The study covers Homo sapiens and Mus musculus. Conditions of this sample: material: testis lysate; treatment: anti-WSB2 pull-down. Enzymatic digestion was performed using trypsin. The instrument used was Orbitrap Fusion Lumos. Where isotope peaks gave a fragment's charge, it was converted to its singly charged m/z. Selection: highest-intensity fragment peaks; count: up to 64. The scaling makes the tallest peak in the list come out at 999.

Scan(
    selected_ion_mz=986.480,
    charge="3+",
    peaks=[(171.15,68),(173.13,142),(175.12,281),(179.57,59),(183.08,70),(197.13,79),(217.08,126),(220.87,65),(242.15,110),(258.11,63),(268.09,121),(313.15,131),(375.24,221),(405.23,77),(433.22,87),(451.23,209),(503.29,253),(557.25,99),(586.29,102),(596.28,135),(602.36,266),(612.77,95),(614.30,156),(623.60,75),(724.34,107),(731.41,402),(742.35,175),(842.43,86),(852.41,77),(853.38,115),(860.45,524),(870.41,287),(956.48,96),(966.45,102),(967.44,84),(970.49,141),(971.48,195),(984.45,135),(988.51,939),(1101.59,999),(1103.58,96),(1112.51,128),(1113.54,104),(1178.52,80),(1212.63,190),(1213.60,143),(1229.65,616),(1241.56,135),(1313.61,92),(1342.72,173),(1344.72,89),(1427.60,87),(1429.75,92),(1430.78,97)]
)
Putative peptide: ELAHYQQNQEADTSLQLQEEVQSLR
Confidence: 0.99
Formula: C124H197N37O47; Explained intensity: 83%; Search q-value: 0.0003; From protein: Unconventional myosin-Vb (Myo5b, P21271); Protein positions: 966-990; Protein's organism: Mus musculus; Order taken from the database: E1-H4, A11-D12, S23-L24
Peak identities: 1101.59: y(9) | 988.51: y(8) | 1229.65: y(10) | 860.45: y(7) | 731.41: y(6) | 870.41: b(7) | 175.12: y(1) | 602.36: y(5) | 503.29: y(4) | 375.24: y(3) | 451.23: b(4) | 971.48: y(8)-NH3 | 1212.63: y(10)-NH3 | 742.35: b(6) | 1342.72: y(11) | 614.30: b(5) | 970.49: y(8)-H2O | 1241.56: b(10) | 984.45: b(8) | 596.28: b(5)-H2O | 1112.51: b(9) | 217.08: internal-DT | 853.38: b(7)-NH3 | 242.15: internal-LQ | 724.34: b(6)-H2O | 966.45: b(8)-H2O | 586.29: a(5) | 612.77: b(10)-NH3^2 | 1429.75: y(12) | 1313.61: y(22)-H2O^2 | 433.22: b(4)-H2O | 1427.60: b(12) | 842.43: y(7)-H2O | 967.44: b(8)-NH3 | 1178.52: b(20)^2 | 852.41: b(7)-H2O | 258.11: internal-QE